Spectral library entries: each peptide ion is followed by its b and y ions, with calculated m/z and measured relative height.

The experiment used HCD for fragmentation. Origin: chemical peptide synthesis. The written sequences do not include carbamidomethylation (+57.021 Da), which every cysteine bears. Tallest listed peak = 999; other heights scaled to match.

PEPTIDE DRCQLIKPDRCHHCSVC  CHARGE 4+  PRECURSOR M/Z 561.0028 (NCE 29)
179.048; 464 y1
278.117; 50 y2
280.616; 12 b4++
337.158; 12 b5++
365.149; 10 y3
525.180; 10 y4
527.258; 35 b12+++
558.218; 7 y8++
560.225; 34 b4
561.262; 999 y13+++
563.787; 12 b9++
572.944; 86 b13+++
626.287; 96 b14+++
655.298; 210 b15+++
662.238; 11 y5
664.258; 96 y10++
673.309; 97 b5
688.321; 194 b16+++
728.306; 48 y11++
784.848; 22 y12++
786.393; 44 b6
790.383; 36 b12++
858.912; 12 b13++
914.488; 7 b7

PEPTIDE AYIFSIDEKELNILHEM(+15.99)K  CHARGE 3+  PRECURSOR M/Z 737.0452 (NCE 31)
147.113; 31 y1
235.108; 999 b2
294.148; 144 y2
348.192; 325 b3
423.191; 90 y3
495.260; 28 b4
560.250; 255 y4
582.292; 25 b5
635.845; 40 y10++
655.337; 10 b11++
673.334; 165 y5
700.366; 91 y11++
757.880; 155 y12++
786.418; 69 y6
814.422; 105 y13++
857.938; 418 y14++
900.461; 247 y7
931.472; 610 y15++
939.446; 9 b8
988.014; 246 y16++
1013.545; 81 y8
1069.546; 13 y17++
1142.587; 97 y9
1196.583; 12 b10
1270.682; 51 y10
1399.725; 11 y11
1514.752; 11 y12

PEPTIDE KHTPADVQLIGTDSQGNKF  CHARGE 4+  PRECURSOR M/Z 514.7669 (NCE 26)
166.086; 999 y1
294.181; 62 y2
297.156; 49 y5++
340.672; 58 y6++
439.230; 376 b8++
448.709; 56 y8++
459.577; 120 b13+++
465.246; 501 y4
488.588; 73 b14+++
495.772; 715 b9++
552.314; 378 b10++
580.825; 157 b11++
593.304; 70 y5
631.349; 105 b12++
650.326; 80 b6
680.336; 150 y6
688.862; 398 b13++
732.378; 117 b14++
795.363; 75 y7
877.453; 57 b8
953.432; 112 y9
990.537; 60 b9

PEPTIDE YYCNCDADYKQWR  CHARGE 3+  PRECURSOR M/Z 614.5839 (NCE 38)
175.119; 469 y1
309.180; 84 y4++
327.134; 130 b2
361.198; 551 y2
390.711; 190 y5++
448.225; 24 y6++
483.743; 184 y7++
487.165; 32 b3
489.257; 933 y3
541.257; 106 y8++
617.352; 652 y4
621.272; 156 y9++
678.294; 97 y10++
758.309; 97 y11++
780.415; 999 y5
895.442; 500 y6
966.479; 554 y7
1081.506; 528 y8
1241.537; 310 y9
1355.580; 124 y10